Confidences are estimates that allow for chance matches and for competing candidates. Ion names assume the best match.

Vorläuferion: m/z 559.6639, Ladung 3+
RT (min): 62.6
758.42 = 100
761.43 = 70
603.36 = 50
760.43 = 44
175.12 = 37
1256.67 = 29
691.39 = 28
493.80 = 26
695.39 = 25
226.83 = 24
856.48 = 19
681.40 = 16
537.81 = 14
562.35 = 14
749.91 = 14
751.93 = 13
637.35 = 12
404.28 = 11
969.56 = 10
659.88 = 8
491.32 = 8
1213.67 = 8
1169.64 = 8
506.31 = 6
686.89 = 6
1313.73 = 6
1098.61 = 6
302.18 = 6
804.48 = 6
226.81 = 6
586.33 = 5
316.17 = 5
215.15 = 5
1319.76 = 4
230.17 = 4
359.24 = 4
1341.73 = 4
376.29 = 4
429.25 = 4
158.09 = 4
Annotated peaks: 158.09 = y1-17; 175.12 = y1; 302.18 = y5(2+); 316.17 = int. PFA; 359.24 = y3; 376.29 = a1; 404.28 = b1; 429.25 = int. PFAI; 491.32 = b2; 493.80 = y8(2+); 506.31 = y4; 537.81 = b7(2+); 562.35 = b3; 603.36 = y5; 637.35 = y11(2+); 659.88 = b9(2+); 686.89 = b10-17(2+); 691.39 = b4; 695.39 = b10(2+); 751.93 = b11(2+); 804.48 = b5; 856.48 = y7-17; 969.56 = y8-17; 1098.61 = y9-17; 1169.64 = y10-17; 1256.67 = y11-17
Call: [+304.2071]-VSAELNRPFAIR (99%)
Calculated mass: 1675.9694 Da; Mass error: +0.3 ppm; Explained intensity: 54%; Cleavages seen: 10 of 11

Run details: Protease used: trypsin. The spectra were recorded on Orbitrap Fusion Lumos.